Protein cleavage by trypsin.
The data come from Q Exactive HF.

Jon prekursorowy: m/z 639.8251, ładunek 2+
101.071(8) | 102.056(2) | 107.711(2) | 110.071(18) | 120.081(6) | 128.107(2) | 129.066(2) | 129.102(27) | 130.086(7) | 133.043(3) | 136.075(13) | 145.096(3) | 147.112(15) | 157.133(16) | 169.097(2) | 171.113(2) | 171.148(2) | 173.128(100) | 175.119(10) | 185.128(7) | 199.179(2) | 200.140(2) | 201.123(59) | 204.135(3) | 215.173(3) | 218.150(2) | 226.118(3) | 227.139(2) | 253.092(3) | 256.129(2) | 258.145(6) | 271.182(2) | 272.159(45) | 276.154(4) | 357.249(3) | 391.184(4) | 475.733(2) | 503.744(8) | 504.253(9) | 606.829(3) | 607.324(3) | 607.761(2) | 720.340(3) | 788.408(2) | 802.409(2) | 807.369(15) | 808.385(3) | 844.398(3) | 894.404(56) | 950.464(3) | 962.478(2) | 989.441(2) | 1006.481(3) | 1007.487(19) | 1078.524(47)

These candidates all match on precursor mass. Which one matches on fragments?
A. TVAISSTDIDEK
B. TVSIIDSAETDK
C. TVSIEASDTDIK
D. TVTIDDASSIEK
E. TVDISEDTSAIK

Final answer: A, TVAISSTDIDEK.

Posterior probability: 0.99
Labelled peaks: 102.056 is E immonium | 129.102 is y1-H2O | 130.086 is y1-NH3 | 147.112 is y1 | 157.133 is int. AI-CO | 171.113 is int. VA | 173.128 is a2 | 185.128 is int. AI | 201.123 is b2 | 258.145 is y2-H2O | 272.159 is b3 | 276.154 is y2 | 391.184 is y3 | 720.340 is y6 | 807.369 is y7 | 894.404 is y8 | 1007.487 is y9 | 1078.524 is y10